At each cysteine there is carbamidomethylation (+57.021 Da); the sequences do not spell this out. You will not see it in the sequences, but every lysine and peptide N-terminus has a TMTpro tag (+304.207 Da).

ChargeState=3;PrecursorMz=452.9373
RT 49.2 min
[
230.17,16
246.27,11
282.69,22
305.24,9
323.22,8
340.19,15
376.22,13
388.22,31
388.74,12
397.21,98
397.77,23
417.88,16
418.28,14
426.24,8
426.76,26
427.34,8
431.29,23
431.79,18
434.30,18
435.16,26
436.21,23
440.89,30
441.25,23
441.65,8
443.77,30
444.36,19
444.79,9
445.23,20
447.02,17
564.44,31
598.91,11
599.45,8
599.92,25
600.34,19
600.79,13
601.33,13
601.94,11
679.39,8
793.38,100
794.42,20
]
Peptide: ASTNDLK
Chance of being right: 0.90
Mods: only the fixed ones
Chemical formula: C46[13C]14H103N11[15N]4O19
Precursor mass error: -0.4 ppm
Share of listed intensity explained: 38%
Bonds covered: 3 of 6
Organism: Streptomyces formicae
Order not shown by the fragments: S2-N4, L6-K7
Interpreted peaks: y2 = 564.44, y3 = 679.39, b1 = 376.22, y1-17 = 434.30, y2^2 or b3^2 = 282.69, b5-18^2 or y4-18^2 = 388.22, y4^2 or b5^2 = 397.21, b5 or y4 = 793.38

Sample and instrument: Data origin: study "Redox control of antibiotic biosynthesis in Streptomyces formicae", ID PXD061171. This one is from Streptomyces formicae. Recorded for this sample: material: whole-cell biomass; medium: SFM agar; time: 5 days growth. Enzyme used for proteolysis: trypsin. The fragmentation method was CID, and the measurements were made on Orbitrap Eclipse. Low-resolution MS/MS; allow 0.5 m/z on fragment masses.